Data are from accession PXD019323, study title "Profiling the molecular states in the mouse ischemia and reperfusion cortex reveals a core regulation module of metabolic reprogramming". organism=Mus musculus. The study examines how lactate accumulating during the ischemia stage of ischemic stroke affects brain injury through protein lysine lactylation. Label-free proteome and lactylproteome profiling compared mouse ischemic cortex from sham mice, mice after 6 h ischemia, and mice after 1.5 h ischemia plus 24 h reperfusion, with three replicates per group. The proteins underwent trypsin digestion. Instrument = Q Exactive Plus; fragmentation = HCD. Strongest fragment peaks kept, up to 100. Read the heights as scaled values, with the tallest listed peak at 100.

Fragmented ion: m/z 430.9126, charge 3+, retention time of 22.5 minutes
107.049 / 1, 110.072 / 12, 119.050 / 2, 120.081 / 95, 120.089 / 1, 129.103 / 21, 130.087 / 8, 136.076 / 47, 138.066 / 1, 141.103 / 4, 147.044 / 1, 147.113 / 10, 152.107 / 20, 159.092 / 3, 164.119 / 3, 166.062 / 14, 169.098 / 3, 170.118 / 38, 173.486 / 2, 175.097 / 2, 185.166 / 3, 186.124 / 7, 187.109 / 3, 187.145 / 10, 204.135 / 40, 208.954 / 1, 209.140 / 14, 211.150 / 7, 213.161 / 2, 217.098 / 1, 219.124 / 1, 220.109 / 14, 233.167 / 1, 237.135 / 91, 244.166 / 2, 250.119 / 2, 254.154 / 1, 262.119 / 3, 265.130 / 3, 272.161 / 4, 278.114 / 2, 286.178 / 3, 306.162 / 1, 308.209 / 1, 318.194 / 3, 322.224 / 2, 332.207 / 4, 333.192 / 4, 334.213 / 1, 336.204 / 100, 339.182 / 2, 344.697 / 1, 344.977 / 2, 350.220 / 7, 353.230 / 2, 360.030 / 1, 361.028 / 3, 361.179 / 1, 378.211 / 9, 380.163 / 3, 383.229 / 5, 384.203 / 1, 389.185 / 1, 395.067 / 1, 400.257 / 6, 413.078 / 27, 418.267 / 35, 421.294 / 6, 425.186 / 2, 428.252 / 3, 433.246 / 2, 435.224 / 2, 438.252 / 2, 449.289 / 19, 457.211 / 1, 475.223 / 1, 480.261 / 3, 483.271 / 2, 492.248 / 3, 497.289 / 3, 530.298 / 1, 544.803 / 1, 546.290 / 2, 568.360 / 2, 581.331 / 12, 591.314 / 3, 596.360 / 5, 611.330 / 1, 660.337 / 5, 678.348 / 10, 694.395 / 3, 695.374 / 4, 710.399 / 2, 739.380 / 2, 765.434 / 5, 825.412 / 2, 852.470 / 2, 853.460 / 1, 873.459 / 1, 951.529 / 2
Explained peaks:
mz,ion
147.113,y1 +K
204.135,y2 +G
418.267,y3 +K(hib)
581.331,y4 +Y
695.374,y5 +N
237.135,b2 +VH
336.204,b3 +V
449.289,b4 +I
596.360,b5 +F
710.399,b6 +N
873.459,b7 +Y
129.103,y1-H2O
130.087,y1-NH3
186.124,y2-H2O
187.109,y2-NH3
400.257,y3-H2O
678.348,y5-NH3
825.412,y6-NH3
219.124,b2-H2O
318.194,b3-H2O
209.140,a2
308.209,a3
421.294,a4
568.360,a5
185.166,int VI-CO
213.161,int VI
244.166,int K(hib)G-CO
250.119,int NY-CO
262.119,int FN
272.161,int K(hib)G
278.114,int NY
350.220,int HVI
425.186,int FNY
435.224,int YK(hib)G
492.248,int NYK(hib)
497.289,int HVIF
110.072,imm H
120.081,imm F
136.076,imm Y
Suggested sequence: VHVIFNYK(hib)GK
ID confidence: 0.90
Competing matches: none in contention
PTMs: hydroxyisobutyrylation on K8 | Chemical formula: C62H95N15O15 | Calculated mass: 1289.7132 Da | Precursor mass error: +2.1 ppm | Matched intensity: 70% | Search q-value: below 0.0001 | Protein's organism: Mus musculus | Measured neutral mass: 1289.716 Da